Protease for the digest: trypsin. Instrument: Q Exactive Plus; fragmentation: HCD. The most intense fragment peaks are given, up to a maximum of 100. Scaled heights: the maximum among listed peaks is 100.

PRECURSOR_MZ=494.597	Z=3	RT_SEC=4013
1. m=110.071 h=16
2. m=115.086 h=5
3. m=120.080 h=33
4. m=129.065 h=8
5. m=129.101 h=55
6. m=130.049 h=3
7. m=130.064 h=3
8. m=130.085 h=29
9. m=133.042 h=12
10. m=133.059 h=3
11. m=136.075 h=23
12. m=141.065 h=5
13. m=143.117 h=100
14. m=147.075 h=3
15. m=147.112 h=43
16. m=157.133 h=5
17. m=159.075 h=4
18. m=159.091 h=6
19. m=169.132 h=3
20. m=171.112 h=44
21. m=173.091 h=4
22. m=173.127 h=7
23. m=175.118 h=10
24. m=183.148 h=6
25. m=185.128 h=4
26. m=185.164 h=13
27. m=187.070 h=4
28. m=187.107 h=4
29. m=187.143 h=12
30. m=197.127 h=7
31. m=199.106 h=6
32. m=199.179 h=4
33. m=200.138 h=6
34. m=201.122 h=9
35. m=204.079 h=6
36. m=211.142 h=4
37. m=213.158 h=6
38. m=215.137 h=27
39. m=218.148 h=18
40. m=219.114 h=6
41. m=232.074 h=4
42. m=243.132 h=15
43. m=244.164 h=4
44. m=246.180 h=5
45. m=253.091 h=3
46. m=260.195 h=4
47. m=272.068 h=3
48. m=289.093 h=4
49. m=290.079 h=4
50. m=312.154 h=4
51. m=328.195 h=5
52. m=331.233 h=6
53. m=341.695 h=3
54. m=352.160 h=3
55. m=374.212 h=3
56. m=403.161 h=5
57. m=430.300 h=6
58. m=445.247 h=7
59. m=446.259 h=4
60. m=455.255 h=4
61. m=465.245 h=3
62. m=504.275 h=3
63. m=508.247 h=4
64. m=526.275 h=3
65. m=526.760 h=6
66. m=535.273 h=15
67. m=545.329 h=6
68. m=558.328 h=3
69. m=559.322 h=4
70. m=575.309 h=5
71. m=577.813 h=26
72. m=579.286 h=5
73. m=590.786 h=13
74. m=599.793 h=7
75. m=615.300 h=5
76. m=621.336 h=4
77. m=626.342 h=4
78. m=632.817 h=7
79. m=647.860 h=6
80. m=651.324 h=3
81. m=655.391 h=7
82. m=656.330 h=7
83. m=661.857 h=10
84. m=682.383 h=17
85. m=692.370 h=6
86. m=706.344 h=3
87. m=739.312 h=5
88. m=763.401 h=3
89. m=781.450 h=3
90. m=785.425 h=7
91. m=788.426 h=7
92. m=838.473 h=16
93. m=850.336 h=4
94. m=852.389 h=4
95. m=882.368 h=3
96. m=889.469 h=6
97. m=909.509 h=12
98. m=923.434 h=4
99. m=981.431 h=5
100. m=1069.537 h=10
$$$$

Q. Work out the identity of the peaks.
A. y1 +K (147.112) | y2 +A (218.148) | y3 +L (331.233) | y4 +V (430.300) | y5 +D (545.329) | y6 +H (682.383) | y6++ (341.695) | y7 +V (781.450) | y8 +G (838.473) | y9 +A (909.509) | y9++ (455.255) | y10 +C(+57.02) (1069.537) | y10++ (535.273) | y11++ +E (599.793) | y12++ +L (656.330) | b2 +AV (171.112) | b12++ (632.817) | y1-H2O (129.101) | y1-NH3 (130.085) | y2-H2O (200.138) | y2-NH3 (201.122) | y10-NH3++ (526.760) | y11-H2O++ (590.786) | a2 (143.117) | int(AG) (129.065) | int(LA-CO) (157.133) | int(LA) (185.128) | int(VL-CO) (185.164) | int(C(+57.02)A-CO) (204.079) | int(VL) (213.158) | int(LE-CO) (215.137) | int(C(+57.02)A) (232.074) | int(LE) (243.132) | int(HD) (253.091) | int(EC(+57.02)-H2O) (272.068) | int(C(+57.02)AG) (289.093) | int(EC(+57.02)) (290.079) | int(VHD) (352.160) | int(LEC(+57.02)) (403.161) | int(HDVL) (465.245) | H immonium (110.071) | C(cam) immonium (133.042)

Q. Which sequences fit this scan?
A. AVLEC(+57.02)AGVHDVLAK
Assignment confidence: 0.99
Alternative assignments: none found

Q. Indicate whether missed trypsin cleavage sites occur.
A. There are none.

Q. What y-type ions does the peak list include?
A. y1, y2, y3, y4, y5, y6, y7, y8, y9, y10, y11 and y12.

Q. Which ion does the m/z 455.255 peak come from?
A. m/z: 455.255 | Ion: y9++ | Description: the last 9 residues (AGVHDVLAK), charge 2+

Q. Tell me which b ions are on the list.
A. b2 and b12.